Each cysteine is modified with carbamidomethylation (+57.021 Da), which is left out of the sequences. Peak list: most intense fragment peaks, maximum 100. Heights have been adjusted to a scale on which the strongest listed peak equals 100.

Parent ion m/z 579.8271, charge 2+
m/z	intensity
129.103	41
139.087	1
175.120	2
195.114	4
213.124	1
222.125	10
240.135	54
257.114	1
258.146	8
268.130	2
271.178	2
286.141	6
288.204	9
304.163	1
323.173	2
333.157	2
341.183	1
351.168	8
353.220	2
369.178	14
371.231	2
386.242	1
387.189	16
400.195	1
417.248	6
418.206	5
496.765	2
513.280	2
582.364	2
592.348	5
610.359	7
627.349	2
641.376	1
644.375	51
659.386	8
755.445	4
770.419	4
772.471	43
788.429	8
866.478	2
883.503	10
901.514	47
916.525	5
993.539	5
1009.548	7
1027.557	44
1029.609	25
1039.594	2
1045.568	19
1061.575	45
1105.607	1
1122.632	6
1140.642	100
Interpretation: EKEKLNERL
Reliability: very high
Chemical formula: C49H87N15O17 | Precursor error: -0.7 ppm | Intensity explained: 54% | Bond coverage: 7 of 8 | Observed mass: 1157.640 Da
Peak assignments:
b2-H2O: 240.135
y5: 644.375
y7: 901.514
b8: 1027.557
y6: 772.471
y8: 1029.609
b3: 387.189
b3-H2O: 369.178
y7-H2O: 883.503
y2: 288.204
b2: 258.146
b8-H2O: 1009.548
b5-H2O: 610.359
y3: 417.248
y6-NH3: 755.445
int. EKL: 371.231
int. EKL-H2O: 353.220
y2-NH3: 271.178
y4-H2O: 513.280
y5-NH3: 627.349
int. KEK: 386.242
int. NER: 400.195

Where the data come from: The sample is from Caenorhabditis elegans. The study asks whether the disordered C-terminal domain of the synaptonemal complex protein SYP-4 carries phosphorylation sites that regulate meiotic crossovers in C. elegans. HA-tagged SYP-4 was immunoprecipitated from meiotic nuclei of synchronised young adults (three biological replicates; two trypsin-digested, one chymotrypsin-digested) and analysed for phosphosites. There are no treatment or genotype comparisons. Peptides were produced with chymotrypsin as the protease.